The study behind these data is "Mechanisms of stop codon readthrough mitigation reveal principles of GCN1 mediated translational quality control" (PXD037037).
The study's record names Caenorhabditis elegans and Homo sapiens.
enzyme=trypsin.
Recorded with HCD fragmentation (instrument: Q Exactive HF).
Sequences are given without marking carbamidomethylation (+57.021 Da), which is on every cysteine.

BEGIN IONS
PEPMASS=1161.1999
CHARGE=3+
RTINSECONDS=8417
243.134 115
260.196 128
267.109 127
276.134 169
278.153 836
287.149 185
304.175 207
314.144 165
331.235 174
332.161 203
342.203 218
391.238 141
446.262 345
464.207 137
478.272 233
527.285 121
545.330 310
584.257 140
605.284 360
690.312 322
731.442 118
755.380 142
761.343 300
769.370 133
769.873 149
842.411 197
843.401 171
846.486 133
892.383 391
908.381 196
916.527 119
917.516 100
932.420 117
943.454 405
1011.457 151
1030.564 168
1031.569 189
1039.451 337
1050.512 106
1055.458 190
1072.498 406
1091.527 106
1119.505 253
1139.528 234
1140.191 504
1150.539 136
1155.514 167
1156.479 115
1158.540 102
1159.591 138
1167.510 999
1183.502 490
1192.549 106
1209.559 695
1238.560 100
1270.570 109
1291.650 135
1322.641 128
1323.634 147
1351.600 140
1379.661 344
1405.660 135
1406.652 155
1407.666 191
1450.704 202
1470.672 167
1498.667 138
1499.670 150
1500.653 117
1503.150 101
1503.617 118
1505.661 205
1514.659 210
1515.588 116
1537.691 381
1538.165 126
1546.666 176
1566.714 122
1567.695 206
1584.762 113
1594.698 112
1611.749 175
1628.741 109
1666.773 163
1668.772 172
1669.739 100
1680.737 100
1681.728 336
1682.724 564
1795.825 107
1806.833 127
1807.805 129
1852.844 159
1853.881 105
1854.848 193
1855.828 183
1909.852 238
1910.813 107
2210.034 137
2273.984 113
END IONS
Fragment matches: 278.153: y2, 391.238: y3, 478.272: y4, 755.380: y6, 842.411: y7, 943.454: y8, 1072.498: y9, 1209.559: y10, 605.284: y10²⁺, 1322.641: y11, 1379.661: y12, 1450.704: y13, 769.370: y14²⁺, 1666.773: y15, 304.175: b2, 464.207: b3, 690.312: b5, 761.343: b6, 892.383: b7, 1039.451: b8, 1167.510: b9, 584.257: b9²⁺, 1351.600: b11, 1498.667: b12, 1611.749: b13, 1668.772: b14, 1795.825: y16-H2O, 1806.833: y17-CH4SO, 1852.844: y17-H2O, 287.149: b2-NH3, 1011.457: a8, 1470.672: a12, 1155.514: p-NH3³⁺, 267.109: int HE, 276.134: int FQ, 332.161: int PSF, 769.873: y14²⁺+i, 1323.634: y11+i, 1499.670: b12+i
Match: FRCPEAMFQPSFLGM(+15.99)ESAGIHETSYNSIMK
Assignment confidence: confident, 99%
Lower-ranked matches: n/a
PTMs: oxidation on M15; Molecular formula: C152H229N39O47S4; Calculated monoisotopic mass: 3480.5611 Da; Mass error: +4.8 ppm; Matched intensity: 48%; Backbone bonds with an ion: 24 of 29; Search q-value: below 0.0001; From protein: Actin-1 (act-1, P0DM41)
Probable co-eluting peptide: VLEAGGLDCDMENANSVVDALK (2+), giving 260.196: y2, 331.235: y3, 342.203: b3, 446.262: y4, 527.285: b6, 545.330: y5, 1159.591: y11, 1405.660: y13